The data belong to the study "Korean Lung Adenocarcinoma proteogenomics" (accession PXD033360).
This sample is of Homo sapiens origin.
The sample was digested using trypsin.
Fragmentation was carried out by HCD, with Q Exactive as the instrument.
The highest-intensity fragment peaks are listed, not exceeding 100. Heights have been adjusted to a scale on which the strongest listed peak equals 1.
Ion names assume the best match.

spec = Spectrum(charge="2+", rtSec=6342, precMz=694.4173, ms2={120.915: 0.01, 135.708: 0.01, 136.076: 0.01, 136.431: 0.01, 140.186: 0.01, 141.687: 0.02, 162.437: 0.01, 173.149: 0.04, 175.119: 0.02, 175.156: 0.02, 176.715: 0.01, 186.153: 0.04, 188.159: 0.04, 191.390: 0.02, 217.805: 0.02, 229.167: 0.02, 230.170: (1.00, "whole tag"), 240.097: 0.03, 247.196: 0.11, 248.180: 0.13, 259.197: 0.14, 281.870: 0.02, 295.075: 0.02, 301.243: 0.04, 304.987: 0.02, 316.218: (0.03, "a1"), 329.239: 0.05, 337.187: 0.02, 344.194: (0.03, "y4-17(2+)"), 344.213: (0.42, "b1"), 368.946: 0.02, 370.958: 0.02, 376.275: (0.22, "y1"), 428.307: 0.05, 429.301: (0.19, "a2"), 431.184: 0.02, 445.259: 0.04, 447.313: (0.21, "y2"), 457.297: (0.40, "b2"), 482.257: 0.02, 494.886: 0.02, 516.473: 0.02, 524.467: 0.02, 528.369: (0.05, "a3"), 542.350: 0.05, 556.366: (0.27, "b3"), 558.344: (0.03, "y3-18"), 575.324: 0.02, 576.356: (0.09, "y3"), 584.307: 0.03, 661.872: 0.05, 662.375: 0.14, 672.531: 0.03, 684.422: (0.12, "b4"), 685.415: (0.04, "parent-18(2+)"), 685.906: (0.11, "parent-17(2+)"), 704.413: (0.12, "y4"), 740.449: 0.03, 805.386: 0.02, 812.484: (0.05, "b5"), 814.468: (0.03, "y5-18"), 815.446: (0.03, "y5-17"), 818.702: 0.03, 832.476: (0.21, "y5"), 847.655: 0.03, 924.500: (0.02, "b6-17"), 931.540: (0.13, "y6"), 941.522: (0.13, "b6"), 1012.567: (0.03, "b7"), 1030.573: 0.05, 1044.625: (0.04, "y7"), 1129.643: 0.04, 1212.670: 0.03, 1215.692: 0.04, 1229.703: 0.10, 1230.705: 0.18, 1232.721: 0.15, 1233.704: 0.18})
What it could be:
1. [TMT6plex]-NLVQQEAK[TMT6plex], probability 99%
Chemical formula: C55[13C]8H108N14[15N]2O18 | Monoisotopic mass: 1386.8237 Da | Precursor error: -2.6 ppm | Bonds covered: 7 of 7 | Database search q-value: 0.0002 | Observed mass: 1386.820 Da